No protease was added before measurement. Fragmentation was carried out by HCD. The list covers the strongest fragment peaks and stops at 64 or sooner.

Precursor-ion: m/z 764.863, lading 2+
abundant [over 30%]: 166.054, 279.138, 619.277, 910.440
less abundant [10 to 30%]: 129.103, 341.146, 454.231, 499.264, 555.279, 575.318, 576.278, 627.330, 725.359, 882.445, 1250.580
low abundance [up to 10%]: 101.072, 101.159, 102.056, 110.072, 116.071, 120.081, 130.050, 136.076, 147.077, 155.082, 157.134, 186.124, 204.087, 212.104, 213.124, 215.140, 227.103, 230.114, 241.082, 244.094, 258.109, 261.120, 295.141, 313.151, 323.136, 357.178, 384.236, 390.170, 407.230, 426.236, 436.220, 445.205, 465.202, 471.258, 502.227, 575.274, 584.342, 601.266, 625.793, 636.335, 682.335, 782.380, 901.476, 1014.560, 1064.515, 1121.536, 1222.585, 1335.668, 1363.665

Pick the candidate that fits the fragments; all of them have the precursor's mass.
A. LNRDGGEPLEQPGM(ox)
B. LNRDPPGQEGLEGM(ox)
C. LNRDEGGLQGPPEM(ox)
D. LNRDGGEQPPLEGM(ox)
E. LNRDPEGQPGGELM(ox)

E (LNRDPEGQPGGELM(ox)).

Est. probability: 99%
Assignments:
Imm-Q	101.07
Imm-E	102.06
internal-PG	155.08
y1	166.05
internal-PGG	212.10
y2-CH4SO	215.14
internal-PE	227.10
internal-GGE	244.09
y2	279.14
internal-PGGE	341.15
internal-GGEL	357.18
b3	384.24
y3-H2O	390.17
internal-PGGEL	454.23
y4	465.20
b4	499.26
y6-CH4SO	555.28
y6-H2O	601.27
y6	619.28
b12²⁺	625.79
b13²⁺	682.34
b6	725.36
b7	782.38
a8	882.45
b8	910.44
b10	1064.52
b11	1121.54
a12	1222.59
b12	1250.58
a13	1335.67
b13	1363.67